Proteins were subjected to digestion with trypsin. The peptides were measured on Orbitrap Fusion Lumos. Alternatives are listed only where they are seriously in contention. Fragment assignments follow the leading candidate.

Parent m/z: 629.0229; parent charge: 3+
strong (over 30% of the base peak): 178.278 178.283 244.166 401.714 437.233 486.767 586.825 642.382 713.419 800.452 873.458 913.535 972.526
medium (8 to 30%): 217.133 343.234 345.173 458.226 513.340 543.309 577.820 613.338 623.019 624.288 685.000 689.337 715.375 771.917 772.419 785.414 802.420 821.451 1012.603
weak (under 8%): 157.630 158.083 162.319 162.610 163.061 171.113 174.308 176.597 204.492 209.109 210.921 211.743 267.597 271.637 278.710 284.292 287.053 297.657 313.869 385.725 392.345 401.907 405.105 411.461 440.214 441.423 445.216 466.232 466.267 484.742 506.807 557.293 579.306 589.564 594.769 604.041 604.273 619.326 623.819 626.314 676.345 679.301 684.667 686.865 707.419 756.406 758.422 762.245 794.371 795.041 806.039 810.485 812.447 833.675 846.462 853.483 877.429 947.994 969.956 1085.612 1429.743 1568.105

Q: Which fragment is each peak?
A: y8 (800.45) | y2 (244.17) | b8++ (437.23) | b8 (873.46) | b9++ (486.77) | y9 (913.54) | b9 (972.53) | b7++ (401.71) | y7 (713.42) | y6 (642.38) | b11++ (586.83) | b10++ (543.31) | b16++ (821.45) | b15++ M+1 (772.42) | y3 (343.23) | b6 (689.34) | y5 (513.34) | b12-H2O++ (613.34) | b14++ (715.38) | b15++ (771.92) | b7 (802.42) | b11-H2O++ (577.82) | y10 (1012.60) | parent-H2O+++ (623.02) | b6++ (345.17) | b10 (1085.61) | b4 (445.22) | y10++ (506.81) | b5++ (271.64) | b14 (1429.74) | b13++ (686.87) | b16-H2O++ (812.45) | AV internal (171.11)

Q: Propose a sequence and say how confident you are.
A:
1. RNSSPFLAVLSAEGIVPK, 99%

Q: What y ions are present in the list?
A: y2, y3, y5, y6, y7, y8, y9 and y10.

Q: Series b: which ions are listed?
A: b4, b5, b6, b7, b8, b9, b10, b11, b13, b14, b15 and b16.